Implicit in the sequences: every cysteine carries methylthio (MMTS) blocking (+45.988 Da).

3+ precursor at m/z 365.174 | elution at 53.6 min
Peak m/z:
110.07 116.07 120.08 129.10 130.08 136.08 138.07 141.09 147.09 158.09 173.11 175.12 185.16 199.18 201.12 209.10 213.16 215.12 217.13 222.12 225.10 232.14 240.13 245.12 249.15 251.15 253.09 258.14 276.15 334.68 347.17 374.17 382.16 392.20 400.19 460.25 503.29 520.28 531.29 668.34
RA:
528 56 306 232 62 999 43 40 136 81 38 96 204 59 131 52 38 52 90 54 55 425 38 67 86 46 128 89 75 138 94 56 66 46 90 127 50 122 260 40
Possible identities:
1. YFDHALDGR (confident, 99%)
Modifications: none; Calculated monoisotopic mass: 1092.4989 Da; Share of listed intensity explained: 60%; Backbone bonds with an ion: 5 of 8; Precursor neutral mass: 1092.500 Da; Order not shown by the fragments: Y1-D3, L6-D7
Peak assignments: immonium H 110.07, immonium F 120.08, immonium Y 136.08, y1-NH3 158.09, y1 175.12, internal-HA 209.10, internal-DH-CO 225.10, y2 232.14, internal-DH 253.09, y6++ 334.68, y4 460.25, y5 531.29, y6 668.34

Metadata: Species of origin: Campylobacter jejuni subsp. jejuni 81116. The sample: strain: 81116; genome: CP000814; material: cells; extract: periplasmic proteins (osmotic shock, TCA precipitation); medium: BHI with 5% fetal bovine serum; time: 16-18 h; setting: microaerobic, 37 °C. Proteins were subjected to digestion with trypsin. Acquisition was done on Q Exactive.